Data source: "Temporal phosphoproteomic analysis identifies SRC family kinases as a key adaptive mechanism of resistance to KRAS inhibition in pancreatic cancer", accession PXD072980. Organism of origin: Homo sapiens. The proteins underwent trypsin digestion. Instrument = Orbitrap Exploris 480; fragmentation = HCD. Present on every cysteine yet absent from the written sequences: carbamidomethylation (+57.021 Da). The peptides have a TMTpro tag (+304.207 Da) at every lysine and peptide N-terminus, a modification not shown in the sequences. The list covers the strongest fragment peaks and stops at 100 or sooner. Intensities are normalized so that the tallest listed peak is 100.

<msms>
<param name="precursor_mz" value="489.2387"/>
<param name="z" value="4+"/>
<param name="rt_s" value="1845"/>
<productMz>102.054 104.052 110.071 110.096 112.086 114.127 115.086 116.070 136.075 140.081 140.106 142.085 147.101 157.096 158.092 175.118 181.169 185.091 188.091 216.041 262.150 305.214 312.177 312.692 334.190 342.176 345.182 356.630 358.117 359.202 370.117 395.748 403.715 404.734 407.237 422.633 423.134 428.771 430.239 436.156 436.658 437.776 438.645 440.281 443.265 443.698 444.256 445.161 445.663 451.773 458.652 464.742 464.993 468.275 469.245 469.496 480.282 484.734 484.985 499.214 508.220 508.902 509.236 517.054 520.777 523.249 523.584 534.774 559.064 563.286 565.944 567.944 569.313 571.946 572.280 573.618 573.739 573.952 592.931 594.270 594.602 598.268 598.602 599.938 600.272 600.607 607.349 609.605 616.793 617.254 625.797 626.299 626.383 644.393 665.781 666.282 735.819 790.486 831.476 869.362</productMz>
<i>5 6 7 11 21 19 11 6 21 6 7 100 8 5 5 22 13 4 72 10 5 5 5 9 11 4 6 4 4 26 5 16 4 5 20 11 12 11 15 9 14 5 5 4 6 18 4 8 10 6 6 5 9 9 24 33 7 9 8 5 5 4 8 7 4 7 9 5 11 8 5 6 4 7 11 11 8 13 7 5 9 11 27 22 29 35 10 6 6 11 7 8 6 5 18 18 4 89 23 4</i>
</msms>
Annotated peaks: immonium E 102.054; immonium M 104.052; immonium R-NH3 112.086; immonium Y 136.075; y1-NH3 158.092; y1 175.118; immonium Y(ph) 216.041; y2 262.150; whole tag 305.214; b2²⁺ 312.692; y3-NH3 342.176; y3 359.202; b4²⁺ 404.734; y4 430.239; a1 440.281; y7²⁺ 443.698; precursor-H3PO4⁴⁺ 464.742; precursor-H3PO4⁴⁺ iso1 464.993; b1 468.275; precursor-H2O⁴⁺ 484.734; precursor-NH3⁴⁺ 484.985; y8-H2O²⁺ 499.214; y8²⁺ 508.220; b9³⁺ 508.902; b6²⁺ 534.774; b7²⁺ 563.286; y5-NH3 569.313; y9²⁺ 573.739; b2-NH3 607.349; y10²⁺ 617.254; y11²⁺ 665.781; y11²⁺ iso1 666.282; y7-NH3 869.362
Top candidate: YRPSMEGY[Phospho]RAPSR
Probability correct: 99%
Formula: C75[13C]7H130N23[15N]2O26PS
Precursor error: +0.2 ppm
Explained intensity: 26%
Backbone bonds with an ion: 11 of 12